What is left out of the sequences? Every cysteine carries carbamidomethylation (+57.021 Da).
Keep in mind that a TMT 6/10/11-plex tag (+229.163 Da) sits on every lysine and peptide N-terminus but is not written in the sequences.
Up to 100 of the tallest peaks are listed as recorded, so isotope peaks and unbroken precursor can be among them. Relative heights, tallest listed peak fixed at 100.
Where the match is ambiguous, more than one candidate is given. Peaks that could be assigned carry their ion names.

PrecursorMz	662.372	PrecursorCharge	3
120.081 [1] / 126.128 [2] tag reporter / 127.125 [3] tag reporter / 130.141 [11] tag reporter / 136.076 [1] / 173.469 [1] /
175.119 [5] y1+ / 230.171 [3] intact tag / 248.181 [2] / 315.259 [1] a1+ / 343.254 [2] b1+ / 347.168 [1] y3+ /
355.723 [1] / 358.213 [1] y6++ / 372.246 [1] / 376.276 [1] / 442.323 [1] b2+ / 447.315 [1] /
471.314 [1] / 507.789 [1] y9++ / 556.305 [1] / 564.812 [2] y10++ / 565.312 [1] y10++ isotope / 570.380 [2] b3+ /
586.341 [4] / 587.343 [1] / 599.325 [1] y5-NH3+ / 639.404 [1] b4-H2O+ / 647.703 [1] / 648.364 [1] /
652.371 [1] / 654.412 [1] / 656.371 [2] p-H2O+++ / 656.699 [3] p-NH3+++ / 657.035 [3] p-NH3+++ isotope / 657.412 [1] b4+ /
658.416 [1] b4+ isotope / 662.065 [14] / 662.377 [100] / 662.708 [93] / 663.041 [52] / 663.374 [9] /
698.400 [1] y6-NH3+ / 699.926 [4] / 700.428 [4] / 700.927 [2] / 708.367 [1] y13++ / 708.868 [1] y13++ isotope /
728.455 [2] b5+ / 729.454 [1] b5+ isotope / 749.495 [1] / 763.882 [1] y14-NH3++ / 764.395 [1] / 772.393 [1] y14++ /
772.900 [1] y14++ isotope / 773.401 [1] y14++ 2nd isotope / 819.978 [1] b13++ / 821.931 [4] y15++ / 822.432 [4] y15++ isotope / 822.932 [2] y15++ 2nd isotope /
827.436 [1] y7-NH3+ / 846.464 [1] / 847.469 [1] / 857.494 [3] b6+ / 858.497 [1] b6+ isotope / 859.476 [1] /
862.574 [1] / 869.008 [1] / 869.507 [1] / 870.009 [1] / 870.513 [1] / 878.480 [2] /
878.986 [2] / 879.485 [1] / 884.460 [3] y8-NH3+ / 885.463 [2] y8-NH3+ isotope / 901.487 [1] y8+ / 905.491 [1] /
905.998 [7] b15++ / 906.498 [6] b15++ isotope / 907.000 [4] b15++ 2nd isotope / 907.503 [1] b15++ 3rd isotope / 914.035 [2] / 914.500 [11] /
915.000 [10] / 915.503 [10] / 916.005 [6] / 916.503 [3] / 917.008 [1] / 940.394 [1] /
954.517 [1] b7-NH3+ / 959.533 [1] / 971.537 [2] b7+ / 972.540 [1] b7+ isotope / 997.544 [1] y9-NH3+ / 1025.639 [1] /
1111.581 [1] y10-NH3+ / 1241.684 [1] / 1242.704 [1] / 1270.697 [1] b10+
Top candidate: IVQSAENLGEVLRGDR (99%)
Cleavages seen: 11 of 15; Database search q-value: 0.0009; Neutral mass: 1984.094 Da; Order not fixed by the main ion series: G9-E10, V11-R13, G14-D15

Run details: Origin (species): Chlamydomonas reinhardtii. Sample conditions: material: extracellular vesicles from culture medium. Proteolysis: trypsin. For these measurements the instrument was Orbitrap Fusion and fragmentation was done by HCD.